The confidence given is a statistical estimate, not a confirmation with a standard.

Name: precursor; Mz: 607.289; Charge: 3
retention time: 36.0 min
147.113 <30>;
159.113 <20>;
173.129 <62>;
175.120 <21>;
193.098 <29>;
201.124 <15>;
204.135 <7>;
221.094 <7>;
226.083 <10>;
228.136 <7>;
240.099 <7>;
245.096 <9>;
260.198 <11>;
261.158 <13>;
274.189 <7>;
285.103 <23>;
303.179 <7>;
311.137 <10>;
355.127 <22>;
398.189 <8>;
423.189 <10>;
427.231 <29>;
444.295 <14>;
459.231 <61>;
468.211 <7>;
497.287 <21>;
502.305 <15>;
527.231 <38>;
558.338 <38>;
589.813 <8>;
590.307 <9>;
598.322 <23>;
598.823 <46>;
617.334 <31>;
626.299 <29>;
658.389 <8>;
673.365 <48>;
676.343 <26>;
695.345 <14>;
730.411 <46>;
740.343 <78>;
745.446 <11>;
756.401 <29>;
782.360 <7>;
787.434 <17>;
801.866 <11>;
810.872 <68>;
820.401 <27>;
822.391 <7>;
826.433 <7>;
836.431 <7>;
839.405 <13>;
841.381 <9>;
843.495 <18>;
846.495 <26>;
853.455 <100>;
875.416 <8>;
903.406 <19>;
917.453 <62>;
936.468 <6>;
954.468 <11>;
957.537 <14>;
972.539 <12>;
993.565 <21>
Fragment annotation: y1 175.120, y2 274.189, b2 285.103, b3 398.189, y8-CH4SO^2+ 427.231, y4 444.295, y8^2+ 459.231, b4 527.231, y5 558.338, b5 626.299, y6 673.365, b6-CH4SO 676.343, b6 740.343, y7-CH4SO 756.401, y7 820.401, b7-CH4SO 839.405, y8-CH4SO 853.455, a7 875.416, b7 903.406, y8 917.453
Peptide: HM[Oxidation]LEVNYPM[Oxidation]DNGIVR
Confidence: 0.98
Formula: C77H122N22O25S2
Explained intensity: 47%
Bond coverage: 12 of 14
Measured neutral mass: 1818.845 Da

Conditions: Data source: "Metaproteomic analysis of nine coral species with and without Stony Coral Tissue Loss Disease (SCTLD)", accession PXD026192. Metaproteomic survey of the coral holobiont in nine reef-building coral species sampled as apparently healthy colonies or colonies with Stony Coral Tissue Loss Disease (SCTLD), to find molecular traits of disease progression shared across species. The runs here cover six species. Conditions of this sample: organism: Pseudodiploria strigosa; material: coral nubbin (tissue with skeleton). Peptides were produced with trypsin as the protease. Instrument used: Orbitrap Fusion Lumos.